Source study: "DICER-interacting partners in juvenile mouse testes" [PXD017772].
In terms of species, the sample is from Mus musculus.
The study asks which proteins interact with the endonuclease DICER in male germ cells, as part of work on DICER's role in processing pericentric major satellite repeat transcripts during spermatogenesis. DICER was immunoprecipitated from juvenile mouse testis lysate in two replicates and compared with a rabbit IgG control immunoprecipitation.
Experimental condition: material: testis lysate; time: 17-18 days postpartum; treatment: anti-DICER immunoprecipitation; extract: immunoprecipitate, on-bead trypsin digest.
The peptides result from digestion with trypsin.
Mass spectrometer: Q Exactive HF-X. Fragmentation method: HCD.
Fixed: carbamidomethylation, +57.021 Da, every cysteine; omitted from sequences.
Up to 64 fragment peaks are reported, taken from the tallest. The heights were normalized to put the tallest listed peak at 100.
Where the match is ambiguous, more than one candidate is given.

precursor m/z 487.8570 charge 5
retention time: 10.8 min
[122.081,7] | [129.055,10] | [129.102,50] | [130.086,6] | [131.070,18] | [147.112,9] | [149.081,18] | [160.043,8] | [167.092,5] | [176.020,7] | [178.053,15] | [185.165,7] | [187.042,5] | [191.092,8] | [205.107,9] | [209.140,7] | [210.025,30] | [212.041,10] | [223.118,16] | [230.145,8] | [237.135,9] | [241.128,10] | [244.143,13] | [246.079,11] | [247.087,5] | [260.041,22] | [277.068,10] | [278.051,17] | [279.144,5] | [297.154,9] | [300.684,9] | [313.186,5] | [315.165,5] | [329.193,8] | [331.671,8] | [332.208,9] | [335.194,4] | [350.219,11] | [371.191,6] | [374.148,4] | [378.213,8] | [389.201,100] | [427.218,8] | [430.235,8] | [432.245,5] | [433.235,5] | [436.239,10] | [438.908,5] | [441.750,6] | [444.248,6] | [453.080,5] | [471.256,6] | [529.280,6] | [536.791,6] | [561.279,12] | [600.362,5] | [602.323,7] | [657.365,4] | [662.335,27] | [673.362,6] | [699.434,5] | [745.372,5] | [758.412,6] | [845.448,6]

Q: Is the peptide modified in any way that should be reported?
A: Yes, oxidation on M15.

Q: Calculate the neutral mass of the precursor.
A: A neutral mass of 2434.249 Da follows from (m/z − 1.00728) × 5.

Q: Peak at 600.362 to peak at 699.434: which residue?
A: Difference 99.072, in line with valine (V) (residue mass 99.068).

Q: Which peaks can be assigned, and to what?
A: 147.112 is y1, 335.194 is y3, 436.239 is y4, 662.335 is y6, 331.671 is y6++, 561.279 is y10++, 237.135 is b2, 350.219 is b3, 244.143 is b4++, 600.362 is b5, 300.684 is b5++, 699.434 is b6, 430.235 is b7++, 536.791 is b9++, 438.908 is b11+++, 471.256 is b12+++, 129.102 is y1-H2O, 130.086 is y1-NH3, 745.372 is y7-CH4SO, 529.280 is y10-CH4SO++, 332.208 is b3-H2O, 209.140 is a2, 313.186 is internal-PSK, 374.148 is internal-VCN

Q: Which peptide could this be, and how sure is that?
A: HVLHLVCNVKNPSKM(ox)PETSTK
Confidence in the match: 0.99

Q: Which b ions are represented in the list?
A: b2, b3, b4, b5, b6, b7, b9, b11 and b12.